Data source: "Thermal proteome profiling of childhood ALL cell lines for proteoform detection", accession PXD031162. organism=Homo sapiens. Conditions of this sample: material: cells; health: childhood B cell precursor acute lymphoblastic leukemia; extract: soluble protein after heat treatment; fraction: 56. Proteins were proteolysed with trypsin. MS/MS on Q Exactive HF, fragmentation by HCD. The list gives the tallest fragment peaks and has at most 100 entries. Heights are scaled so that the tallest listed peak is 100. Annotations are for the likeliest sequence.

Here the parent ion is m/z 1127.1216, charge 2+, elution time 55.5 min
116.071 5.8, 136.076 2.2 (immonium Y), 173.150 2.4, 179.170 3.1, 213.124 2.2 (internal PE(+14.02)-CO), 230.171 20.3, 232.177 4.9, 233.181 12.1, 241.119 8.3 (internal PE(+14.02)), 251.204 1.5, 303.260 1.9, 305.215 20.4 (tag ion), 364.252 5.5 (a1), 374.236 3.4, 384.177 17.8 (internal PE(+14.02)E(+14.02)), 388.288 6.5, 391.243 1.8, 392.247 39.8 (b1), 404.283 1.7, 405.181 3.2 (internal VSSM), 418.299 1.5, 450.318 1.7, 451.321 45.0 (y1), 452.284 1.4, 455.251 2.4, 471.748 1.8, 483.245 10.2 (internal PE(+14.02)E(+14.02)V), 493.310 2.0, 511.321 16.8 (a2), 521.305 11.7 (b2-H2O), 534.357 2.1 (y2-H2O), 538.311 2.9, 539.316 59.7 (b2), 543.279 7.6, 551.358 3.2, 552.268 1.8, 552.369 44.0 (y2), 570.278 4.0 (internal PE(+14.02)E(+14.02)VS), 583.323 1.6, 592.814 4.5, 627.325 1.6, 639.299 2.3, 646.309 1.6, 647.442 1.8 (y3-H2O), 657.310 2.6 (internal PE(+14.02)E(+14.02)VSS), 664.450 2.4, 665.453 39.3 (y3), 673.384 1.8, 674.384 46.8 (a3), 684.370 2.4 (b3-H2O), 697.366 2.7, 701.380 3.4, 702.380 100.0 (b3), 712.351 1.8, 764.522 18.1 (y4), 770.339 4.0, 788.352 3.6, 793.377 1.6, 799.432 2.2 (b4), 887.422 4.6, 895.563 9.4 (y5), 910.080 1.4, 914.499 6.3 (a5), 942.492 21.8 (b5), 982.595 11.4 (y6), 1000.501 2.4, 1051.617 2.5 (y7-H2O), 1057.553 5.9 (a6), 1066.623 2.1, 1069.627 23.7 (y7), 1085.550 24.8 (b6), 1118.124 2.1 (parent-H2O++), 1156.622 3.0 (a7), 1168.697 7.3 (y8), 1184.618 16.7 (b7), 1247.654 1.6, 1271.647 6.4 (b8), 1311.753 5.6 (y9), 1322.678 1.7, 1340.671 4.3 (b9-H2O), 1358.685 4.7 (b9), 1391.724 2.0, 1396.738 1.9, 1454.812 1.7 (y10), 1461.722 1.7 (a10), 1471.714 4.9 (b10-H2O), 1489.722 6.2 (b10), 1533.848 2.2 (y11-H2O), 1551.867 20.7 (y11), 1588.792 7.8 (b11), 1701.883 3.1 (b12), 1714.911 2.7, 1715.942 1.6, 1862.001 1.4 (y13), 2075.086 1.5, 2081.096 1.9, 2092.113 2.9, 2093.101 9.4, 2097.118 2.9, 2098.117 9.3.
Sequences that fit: {"(+304.21)-SFYPE(+14.02)E(+14.02)VSSMVLTK(+304.21)": "probable, 90%"}
PTMs: a TMTpro tag on the N-terminus, methylation on E5, methylation on E6 and a TMTpro tag on K14; Formula: C91[13C]14H167N17[15N]4O30S; Monoisotopic mass: 2252.2260 Da; Mass error: +1.2 ppm; Cleavages seen: 13 of 13; Protein match: Heat shock cognate 71 kDa protein (HSPA8, P11142); Residues: 113-126